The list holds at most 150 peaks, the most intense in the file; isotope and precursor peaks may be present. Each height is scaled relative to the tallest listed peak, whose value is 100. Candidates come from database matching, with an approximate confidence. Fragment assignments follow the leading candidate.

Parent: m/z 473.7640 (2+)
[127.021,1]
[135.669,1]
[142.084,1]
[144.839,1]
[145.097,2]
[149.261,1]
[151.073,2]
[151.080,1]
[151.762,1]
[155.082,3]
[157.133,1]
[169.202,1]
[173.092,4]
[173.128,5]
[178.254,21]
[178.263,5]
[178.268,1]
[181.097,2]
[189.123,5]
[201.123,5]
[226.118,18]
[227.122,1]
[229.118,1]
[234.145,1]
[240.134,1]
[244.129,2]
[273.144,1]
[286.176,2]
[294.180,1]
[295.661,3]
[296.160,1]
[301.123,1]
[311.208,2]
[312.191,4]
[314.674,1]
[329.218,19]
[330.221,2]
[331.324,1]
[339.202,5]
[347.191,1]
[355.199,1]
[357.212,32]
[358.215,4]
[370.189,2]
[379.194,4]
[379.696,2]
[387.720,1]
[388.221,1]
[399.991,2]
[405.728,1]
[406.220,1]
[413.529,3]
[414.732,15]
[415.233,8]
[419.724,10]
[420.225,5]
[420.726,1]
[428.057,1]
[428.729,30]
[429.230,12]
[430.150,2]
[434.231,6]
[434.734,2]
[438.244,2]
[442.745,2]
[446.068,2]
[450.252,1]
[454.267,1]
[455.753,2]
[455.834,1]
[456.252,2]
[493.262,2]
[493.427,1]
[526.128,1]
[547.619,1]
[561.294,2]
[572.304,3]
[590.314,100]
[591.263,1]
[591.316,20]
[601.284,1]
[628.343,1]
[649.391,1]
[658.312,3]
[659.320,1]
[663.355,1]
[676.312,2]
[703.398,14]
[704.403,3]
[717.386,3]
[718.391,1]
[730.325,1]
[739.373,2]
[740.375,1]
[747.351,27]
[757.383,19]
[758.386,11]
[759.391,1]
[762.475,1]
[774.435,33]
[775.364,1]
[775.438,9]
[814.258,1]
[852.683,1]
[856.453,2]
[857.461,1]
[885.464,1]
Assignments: y2 +SK = 234.145, y5 +TGT = 493.262, y6 +P = 590.314, y6++ = 295.661, y7 +L = 703.398, y8 +A = 774.435, y8++ = 387.720, y9++ +T = 438.244, b2 +AT = 173.092, b3 +A = 244.129, b4 +L = 357.212, b5 +P = 454.267, y6-H2O = 572.304, b2-H2O = 155.082, b3-H2O = 226.118, b4-H2O = 339.202, a2 = 145.097, a4 = 329.218, int TAL = 286.176, int LPT-H2O = 294.180, int LPT = 312.191, b3-H2O M+1 = 227.122, y6++ M+1 = 296.160, a4 M+1 = 330.221, b4 M+1 = 358.215, y8++ M+1 = 388.221, y6 M+1 = 591.316, y7 M+1 = 704.403, y8 M+1 = 775.438
Best candidate: ATALPTGTSK - 99%
Mods: none; Calculated monoisotopic mass: 945.5131 Da; Bonds covered: 6 of 9; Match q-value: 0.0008; Species: Homo sapiens; Observed mass: 945.513 Da

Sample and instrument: organism=Homo sapiens. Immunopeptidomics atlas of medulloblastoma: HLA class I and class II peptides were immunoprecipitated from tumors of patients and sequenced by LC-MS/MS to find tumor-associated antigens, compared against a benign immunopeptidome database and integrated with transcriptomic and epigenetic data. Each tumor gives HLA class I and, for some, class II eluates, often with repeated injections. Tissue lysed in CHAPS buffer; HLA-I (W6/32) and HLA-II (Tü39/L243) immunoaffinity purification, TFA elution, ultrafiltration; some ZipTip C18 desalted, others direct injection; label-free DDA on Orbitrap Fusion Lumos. The peptides went into the measurement without being digested by a protease. Acquired on Orbitrap Fusion Lumos with CID.